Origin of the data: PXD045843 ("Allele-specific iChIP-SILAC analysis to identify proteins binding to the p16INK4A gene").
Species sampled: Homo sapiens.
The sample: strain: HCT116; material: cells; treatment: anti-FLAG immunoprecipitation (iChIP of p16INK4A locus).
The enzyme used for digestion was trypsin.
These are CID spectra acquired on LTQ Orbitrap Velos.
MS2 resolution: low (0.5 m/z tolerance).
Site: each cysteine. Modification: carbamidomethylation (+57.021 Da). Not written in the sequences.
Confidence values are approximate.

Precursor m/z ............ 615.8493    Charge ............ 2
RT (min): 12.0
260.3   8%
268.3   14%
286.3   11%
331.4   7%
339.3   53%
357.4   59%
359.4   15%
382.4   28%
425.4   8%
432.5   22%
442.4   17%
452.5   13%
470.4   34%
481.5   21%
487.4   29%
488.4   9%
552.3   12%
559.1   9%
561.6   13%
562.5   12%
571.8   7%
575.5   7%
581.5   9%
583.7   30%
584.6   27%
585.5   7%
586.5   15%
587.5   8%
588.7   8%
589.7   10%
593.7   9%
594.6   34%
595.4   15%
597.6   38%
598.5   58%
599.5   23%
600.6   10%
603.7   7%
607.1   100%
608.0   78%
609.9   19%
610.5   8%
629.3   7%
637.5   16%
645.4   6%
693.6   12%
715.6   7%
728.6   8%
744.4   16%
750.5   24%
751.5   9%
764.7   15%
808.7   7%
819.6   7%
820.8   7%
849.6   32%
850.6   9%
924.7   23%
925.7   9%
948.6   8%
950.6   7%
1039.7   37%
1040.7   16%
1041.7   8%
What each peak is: y3 at 382.4 | y4 at 481.5 | y5 at 594.6 | y6 at 693.6 | y7 at 764.7 | y8 at 924.7 | y9 at 1039.7 | b6 at 637.5 | b7 at 750.5 | b8 at 849.6 | b8++ at 425.4 | b9 at 950.6 | parent-H2O++ at 607.1 | y5 13C at 595.4 | b7 13C at 751.5 | b8 13C at 850.6 | y8 13C at 925.7 | y9 13C at 1040.7
Candidates, best first:
#1 GK(+6)DCAVIVTQK(+6) | almost certain
Calculated monoisotopic mass: 1229.6841 Da
Precursor mass error: -0.0 ppm
Bond coverage: 8 of 10
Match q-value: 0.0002
Neutral mass: 1229.684 Da